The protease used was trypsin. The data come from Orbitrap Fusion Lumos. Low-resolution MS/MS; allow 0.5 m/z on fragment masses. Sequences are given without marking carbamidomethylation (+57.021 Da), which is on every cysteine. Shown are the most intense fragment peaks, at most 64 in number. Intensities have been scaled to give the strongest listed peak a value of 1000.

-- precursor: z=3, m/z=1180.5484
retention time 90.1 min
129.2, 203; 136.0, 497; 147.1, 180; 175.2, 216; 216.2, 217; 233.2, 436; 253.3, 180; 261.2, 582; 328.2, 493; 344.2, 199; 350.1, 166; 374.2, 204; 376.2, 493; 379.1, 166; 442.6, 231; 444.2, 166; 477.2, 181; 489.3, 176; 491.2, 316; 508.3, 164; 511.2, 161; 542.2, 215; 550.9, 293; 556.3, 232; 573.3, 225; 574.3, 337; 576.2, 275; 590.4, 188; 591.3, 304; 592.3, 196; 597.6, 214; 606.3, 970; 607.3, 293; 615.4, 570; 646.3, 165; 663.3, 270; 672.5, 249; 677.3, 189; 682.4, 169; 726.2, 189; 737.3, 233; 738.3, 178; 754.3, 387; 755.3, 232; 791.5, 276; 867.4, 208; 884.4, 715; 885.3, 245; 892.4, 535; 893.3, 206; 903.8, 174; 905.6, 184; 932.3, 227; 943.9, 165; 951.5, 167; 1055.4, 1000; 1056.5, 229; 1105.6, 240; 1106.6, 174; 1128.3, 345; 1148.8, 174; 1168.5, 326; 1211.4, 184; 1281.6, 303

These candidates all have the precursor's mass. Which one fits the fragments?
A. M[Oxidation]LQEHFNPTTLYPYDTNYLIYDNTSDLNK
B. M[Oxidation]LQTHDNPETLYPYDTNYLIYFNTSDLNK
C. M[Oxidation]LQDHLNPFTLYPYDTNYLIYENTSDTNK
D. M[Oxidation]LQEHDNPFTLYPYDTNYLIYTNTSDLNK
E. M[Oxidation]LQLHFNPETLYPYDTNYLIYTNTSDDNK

Chosen: D (M[Oxidation]LQEHDNPFTLYPYDTNYLIYTNTSDLNK). Matched fragment ions of the b and y series: 10 for A, 12 for B, 7 for C, 17 for D and 4 for E.

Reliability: 0.99
Explained peaks: 1055.4: y9 | 884.4: b7 | 261.2: y2 | 615.4: b10++ | 892.4: y8 | 136.0: Y immonium | 328.2: b5++ | 233.2: a2 | 1128.3: b9 | 1168.5: y10 | 491.2: b8++ | 1281.6: y11 | 791.5: y7 | 576.2: y5 | 885.3: b7 M+1 | 442.6: b7++ | 1056.5: y9 M+1 | 867.4: b7-NH3 | 893.3: y8 M+1 | 374.2: y3 | 129.2: y1-H2O | 677.3: y6 | 1211.4: b10-H2O | 147.1: y1 | 489.3: y4